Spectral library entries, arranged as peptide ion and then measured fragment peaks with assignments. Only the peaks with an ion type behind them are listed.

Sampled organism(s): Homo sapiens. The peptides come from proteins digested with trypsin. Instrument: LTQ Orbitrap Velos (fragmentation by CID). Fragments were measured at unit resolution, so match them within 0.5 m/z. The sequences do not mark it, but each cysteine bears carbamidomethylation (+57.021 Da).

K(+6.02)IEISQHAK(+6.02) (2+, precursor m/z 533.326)
224.30	3	y2
231.31	2	b2-NH3
248.37	4	b2
359.49	2	b3-H2O
361.46	4	y3
377.52	4	b3
422.04	12	b7²⁺
457.37	14	b8²⁺ or y8-H2O²⁺
466.51	28	y8²⁺
489.44	4	y4
490.48	5	b4
491.53	2	b4 iso1
524.71	100	precursor-H2O²⁺
576.47	16	y5
689.58	21	y6
690.56	5	y6 iso1
705.60	4	b6
800.61	6	y7-H2O
818.64	56	y7
819.62	17	y7 iso1
842.67	10	b7
843.66	2	b7 iso1
896.68	2	b8-NH3
913.67	14	b8
931.71	41	y8
932.69	16	y8 iso1
Est. probability: 99%

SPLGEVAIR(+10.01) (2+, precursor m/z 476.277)
157.18	5	a2
185.18	12	b2 or y1
298.35	26	y2 or b3
355.39	10	b4
369.35	23	y3
384.46	20	y7²⁺
432.95	46	y8²⁺
467.47	48	precursor-H2O²⁺
468.46	29	y4
484.38	7	b5
565.47	11	b6-H2O
583.47	11	b6
597.50	22	y5
654.51	100	y6
655.57	11	y6 iso1
767.60	46	y7
768.59	6	y7 iso1
Est. probability: 99%